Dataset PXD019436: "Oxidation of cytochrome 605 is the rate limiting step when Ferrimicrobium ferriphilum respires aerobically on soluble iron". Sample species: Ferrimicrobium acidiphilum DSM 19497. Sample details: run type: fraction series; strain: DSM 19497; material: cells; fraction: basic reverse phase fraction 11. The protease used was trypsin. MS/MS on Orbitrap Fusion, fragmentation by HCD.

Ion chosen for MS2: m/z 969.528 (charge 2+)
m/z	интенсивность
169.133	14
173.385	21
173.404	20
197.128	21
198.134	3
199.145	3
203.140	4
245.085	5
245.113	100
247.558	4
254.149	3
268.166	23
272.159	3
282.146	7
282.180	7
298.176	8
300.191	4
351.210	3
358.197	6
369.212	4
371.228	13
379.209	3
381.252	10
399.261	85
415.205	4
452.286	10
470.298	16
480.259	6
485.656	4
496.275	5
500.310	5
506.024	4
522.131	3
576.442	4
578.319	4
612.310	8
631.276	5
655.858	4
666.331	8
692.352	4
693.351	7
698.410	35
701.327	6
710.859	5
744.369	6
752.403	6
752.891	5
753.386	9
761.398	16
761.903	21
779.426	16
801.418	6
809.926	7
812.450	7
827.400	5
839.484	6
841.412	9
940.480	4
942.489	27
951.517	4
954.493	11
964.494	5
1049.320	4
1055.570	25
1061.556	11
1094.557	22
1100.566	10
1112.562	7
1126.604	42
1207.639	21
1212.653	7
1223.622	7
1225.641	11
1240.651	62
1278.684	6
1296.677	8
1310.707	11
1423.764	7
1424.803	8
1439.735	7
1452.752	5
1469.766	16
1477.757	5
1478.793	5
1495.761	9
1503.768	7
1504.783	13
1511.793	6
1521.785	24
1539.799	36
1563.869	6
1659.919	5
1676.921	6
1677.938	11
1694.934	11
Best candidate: AHGLTWLYLANPTTPVAL, 0.99
Chemical formula: C92H140N22O24
Explained intensity: 41%
Bonds covered: 11 of 17
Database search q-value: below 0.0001
Protein match: Transport permease protein (tagG, A0A0D8FUZ5)
Organism: Ferrimicrobium acidiphilum
Measured neutral mass: 1937.041 Da
Annotated peaks: 203.140 y2, 399.261 y4, 500.310 y5, 698.410 y7, 812.450 y8, 379.209 b4, 480.259 b5, 666.331 b6, 779.426 b7, 942.489 b8, 1055.570 b9, 1126.604 b10, 1240.651 b11, 1539.799 b14, 381.252 y4-H2O, 1223.622 b11-NH3, 612.310 b11-NH3 2+, 1521.785 b14-H2O, 809.926 b15-H2O 2+, 1212.653 a11, 254.149 internal GLT-H2O, 268.166 internal PVA, 272.159 internal GLT, 298.176 internal TPV, 369.212 internal TPVA, 496.275 internal PTTPV